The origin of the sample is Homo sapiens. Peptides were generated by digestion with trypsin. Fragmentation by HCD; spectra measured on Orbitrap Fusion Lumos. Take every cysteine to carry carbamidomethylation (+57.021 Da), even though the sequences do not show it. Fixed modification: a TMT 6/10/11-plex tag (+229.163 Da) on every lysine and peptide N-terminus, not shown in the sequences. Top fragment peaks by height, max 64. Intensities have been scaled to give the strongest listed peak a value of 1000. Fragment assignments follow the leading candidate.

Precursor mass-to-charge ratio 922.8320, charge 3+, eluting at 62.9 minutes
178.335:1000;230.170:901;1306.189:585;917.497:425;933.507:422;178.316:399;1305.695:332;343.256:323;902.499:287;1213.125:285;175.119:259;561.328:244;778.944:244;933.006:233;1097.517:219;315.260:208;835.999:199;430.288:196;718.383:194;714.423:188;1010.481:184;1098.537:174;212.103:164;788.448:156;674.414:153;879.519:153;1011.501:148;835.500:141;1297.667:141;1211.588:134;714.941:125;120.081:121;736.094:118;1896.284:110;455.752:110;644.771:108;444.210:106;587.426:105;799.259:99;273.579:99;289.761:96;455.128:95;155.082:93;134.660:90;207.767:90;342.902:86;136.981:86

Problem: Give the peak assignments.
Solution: 175.119 y1; 718.383 y6; 1010.481 y8; 1097.517 y9; 933.006 y14++; 343.256 b1; 430.288 b2; 561.328 b3; 674.414 b4; 788.448 b5; 902.499 b6; 714.423 b9++; 778.944 b10++; 835.500 b11++; 315.260 a1; 230.170 whole tag; 835.999 b11++ isotope; 933.507 y14++ isotope

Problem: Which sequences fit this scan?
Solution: ISMINNPAKEISYENTQISR
Probability correct: 0.99
Other candidates: none close

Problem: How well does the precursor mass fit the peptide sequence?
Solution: The deviation from the calculated m/z of 922.8335 is -1.7 ppm.

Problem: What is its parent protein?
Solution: UDP-glucose:glycoprotein glucosyltransferase 1 (UGGT1, Q9NYU2), residues 793 to 812.

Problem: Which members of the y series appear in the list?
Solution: y1, y6, y8, y9 and y14.